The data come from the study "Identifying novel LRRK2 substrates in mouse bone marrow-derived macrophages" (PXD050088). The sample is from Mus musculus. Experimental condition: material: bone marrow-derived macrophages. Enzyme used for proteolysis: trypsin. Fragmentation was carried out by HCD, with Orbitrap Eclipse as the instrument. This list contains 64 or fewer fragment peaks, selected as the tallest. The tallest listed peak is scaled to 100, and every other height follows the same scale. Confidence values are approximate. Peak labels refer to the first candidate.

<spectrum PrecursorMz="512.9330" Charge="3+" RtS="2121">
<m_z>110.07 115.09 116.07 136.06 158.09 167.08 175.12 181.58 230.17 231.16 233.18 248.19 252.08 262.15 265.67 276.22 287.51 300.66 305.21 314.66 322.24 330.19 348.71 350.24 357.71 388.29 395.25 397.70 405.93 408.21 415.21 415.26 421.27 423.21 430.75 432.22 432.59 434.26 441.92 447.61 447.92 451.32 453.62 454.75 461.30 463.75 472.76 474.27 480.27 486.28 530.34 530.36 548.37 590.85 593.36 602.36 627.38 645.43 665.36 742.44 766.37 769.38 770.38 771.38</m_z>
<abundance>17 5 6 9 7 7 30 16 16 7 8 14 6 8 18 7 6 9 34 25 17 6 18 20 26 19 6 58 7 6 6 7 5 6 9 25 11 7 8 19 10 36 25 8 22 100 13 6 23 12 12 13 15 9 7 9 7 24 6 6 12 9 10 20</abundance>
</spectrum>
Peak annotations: 451.32: y1 | 548.37: y2 | 645.43: y3 | 231.16: b1^2 | 314.66: b2^2 | 530.36: y2-18 | 530.34: b2-98 | 265.67: b2-98^2 | 397.70: b4-98^2 | 480.27: parent-98^3 | 305.21: cleaved tag
Peptide call: (tmtpro)-RS(ph)PS(ph)PPK(tmtpro) (0.99)
Backbone bonds with an ion: 5 of 6 | Residues the ladder does not order: P3-S4